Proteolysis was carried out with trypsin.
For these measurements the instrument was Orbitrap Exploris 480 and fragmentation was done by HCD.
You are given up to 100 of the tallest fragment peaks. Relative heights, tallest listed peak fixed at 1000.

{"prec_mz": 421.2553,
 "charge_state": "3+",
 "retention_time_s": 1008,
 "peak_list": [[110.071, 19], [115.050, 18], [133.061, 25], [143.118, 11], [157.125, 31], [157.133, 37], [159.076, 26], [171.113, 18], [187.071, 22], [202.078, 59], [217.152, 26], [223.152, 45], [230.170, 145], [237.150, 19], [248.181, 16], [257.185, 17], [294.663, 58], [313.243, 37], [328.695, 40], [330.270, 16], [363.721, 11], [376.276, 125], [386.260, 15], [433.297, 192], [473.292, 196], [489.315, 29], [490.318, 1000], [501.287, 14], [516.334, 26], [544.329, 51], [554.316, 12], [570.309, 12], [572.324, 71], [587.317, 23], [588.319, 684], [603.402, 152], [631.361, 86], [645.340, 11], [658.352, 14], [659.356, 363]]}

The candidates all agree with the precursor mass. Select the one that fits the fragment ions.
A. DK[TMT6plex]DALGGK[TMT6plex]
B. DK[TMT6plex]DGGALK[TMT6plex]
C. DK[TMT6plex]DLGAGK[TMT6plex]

Select A (DK[TMT6plex]DALGGK[TMT6plex]). Match counts for b and y ions: 10 for A, 6 for B and 7 for C.

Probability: 99%
Marked peaks: 490.318 y3+; 588.319 b3+; 659.356 b4+; 473.292 b2+; 433.297 y2+; 603.402 y4+; 230.170 whole tag; 376.276 y1+; 631.361 a4+; 294.663 b3++; 544.329 K[TMT6plex]DA internal; 217.152 y2++; 159.076 DA-CO internal; 187.071 DA internal; 237.150 b2++; 115.050 GG internal; 171.113 LG internal; 570.309 b3-H2O+; 143.118 LG-CO internal